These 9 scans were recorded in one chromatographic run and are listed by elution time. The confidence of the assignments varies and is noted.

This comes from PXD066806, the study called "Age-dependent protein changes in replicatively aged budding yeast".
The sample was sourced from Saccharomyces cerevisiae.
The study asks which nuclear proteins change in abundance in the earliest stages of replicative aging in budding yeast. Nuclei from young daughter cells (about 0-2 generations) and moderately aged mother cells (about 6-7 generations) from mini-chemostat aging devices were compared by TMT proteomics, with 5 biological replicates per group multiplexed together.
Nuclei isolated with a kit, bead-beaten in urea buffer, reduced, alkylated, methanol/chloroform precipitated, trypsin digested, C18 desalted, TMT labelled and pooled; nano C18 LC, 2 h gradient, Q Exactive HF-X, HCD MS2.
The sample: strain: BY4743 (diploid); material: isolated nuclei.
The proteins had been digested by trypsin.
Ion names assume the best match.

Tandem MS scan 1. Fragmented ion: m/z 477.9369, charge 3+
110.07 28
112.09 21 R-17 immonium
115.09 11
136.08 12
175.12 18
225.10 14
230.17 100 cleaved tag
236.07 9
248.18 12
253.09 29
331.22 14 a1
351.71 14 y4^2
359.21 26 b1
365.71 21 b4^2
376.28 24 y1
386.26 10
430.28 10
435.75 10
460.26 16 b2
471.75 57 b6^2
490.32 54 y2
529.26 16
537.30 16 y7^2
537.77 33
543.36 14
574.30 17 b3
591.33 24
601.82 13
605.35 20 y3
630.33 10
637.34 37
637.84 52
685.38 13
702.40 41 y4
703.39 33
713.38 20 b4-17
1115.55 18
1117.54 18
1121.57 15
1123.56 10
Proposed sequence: [TMT6plex]-ETNRPDNK[TMT6plex] (confidence 99%)
Error: +0.4 ppm
Protein's organism: Saccharomyces cerevisiae

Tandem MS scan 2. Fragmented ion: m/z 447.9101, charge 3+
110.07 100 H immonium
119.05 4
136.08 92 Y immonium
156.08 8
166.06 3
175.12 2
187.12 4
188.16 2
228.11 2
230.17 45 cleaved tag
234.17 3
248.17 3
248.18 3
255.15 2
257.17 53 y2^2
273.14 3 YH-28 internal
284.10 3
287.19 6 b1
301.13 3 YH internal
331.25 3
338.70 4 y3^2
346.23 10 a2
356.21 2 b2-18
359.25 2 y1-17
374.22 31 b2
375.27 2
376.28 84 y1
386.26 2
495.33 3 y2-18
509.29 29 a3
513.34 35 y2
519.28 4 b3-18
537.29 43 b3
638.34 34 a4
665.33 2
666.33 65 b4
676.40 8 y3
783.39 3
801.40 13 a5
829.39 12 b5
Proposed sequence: [TMT6plex]-GSYEYHK[TMT6plex] (confidence 99%)
Error: -3.4 ppm
Protein's organism: Saccharomyces cerevisiae

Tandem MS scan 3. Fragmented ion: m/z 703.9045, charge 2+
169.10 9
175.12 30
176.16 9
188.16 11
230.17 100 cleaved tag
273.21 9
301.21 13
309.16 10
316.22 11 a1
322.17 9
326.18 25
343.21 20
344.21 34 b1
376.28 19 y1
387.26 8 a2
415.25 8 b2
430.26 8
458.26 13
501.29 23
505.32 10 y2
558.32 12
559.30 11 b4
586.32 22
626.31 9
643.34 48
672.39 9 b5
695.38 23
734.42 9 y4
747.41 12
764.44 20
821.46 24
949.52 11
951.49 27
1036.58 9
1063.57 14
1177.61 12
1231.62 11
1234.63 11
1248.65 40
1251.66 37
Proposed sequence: [TMT6plex]-NASGITQEK[TMT6plex] via the M+1 peak (confidence 99%)
Protein's organism: Saccharomyces cerevisiae

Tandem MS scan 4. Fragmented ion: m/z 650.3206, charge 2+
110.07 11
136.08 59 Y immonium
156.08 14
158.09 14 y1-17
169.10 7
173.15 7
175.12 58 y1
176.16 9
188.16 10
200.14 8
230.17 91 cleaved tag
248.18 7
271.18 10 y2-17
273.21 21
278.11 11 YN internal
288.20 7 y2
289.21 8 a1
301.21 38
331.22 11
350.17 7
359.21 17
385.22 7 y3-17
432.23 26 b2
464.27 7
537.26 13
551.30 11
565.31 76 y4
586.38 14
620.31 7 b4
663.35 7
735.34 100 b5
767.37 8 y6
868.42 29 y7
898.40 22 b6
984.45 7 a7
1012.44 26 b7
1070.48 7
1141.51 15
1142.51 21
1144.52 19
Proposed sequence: [TMT6plex]-SDTSDYNIR (confidence 99%)
Error: -3.0 ppm
Protein's organism: Saccharomyces cerevisiae

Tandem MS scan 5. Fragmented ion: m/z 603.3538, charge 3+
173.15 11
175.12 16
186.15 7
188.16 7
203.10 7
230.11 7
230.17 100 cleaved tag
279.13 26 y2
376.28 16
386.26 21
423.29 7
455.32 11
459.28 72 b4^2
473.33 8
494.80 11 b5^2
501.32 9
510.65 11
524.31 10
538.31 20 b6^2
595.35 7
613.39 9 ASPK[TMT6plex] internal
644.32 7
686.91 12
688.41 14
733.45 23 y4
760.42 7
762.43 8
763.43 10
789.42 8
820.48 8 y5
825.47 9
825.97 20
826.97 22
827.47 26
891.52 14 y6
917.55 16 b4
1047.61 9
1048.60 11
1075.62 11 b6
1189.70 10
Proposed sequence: [TMT6plex]-SK[TMT6plex]QDASPK[TMT6plex]PY (confidence 75%)

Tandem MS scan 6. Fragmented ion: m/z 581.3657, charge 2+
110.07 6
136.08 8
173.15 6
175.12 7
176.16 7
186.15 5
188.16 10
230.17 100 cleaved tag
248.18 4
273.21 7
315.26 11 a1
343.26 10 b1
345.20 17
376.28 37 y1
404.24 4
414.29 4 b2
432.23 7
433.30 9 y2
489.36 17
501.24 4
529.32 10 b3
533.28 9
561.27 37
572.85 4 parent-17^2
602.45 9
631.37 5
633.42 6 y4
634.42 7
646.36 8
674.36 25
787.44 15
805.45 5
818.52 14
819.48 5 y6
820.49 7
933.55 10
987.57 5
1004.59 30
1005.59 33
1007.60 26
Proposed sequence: [TMT6plex]-IADTVGK[TMT6plex] (confidence 95%)
Error: -0.2 ppm
Protein's organism: Saccharomyces cerevisiae

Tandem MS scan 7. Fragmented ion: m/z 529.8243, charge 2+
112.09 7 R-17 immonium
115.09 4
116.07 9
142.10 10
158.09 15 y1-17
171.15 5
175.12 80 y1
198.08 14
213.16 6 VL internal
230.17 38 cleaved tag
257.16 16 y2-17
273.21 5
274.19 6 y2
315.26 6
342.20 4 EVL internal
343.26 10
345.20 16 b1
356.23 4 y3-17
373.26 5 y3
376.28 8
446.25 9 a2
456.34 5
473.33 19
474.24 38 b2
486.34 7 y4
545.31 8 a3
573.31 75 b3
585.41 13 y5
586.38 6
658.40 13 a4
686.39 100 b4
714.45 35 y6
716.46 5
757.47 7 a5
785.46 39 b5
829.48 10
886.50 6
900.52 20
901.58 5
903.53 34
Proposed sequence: [TMT6plex]-DEVLVVR (confidence 99%)
Error: +0.6 ppm

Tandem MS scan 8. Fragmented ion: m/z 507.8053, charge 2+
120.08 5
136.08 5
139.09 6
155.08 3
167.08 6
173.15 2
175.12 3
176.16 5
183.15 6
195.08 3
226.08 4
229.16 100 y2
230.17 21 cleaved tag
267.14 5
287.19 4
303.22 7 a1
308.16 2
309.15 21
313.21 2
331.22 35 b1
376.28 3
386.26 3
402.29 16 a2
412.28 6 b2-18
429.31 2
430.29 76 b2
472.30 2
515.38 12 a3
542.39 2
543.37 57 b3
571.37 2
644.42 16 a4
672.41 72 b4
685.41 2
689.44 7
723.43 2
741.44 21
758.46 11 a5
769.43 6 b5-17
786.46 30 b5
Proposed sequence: [TMT6plex]-TVIENPL (confidence 95%)
Error: +0.0 ppm
Protein's organism: Saccharomyces cerevisiae

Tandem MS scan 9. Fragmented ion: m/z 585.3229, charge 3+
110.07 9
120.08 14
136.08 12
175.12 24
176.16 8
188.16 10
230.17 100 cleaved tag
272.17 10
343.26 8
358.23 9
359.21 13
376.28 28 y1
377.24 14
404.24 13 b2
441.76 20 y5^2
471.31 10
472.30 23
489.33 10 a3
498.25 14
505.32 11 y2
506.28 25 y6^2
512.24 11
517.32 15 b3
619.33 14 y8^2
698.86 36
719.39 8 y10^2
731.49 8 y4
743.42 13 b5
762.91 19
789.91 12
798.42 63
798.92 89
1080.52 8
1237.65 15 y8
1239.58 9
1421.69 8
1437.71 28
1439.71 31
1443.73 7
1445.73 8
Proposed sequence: [TMT6plex]-SSLPEEELIEK[TMT6plex] with a sodium ion in place of a proton (+21.982 Da) (unlocalised) (confidence 90%)
Protein's organism: Saccharomyces cerevisiae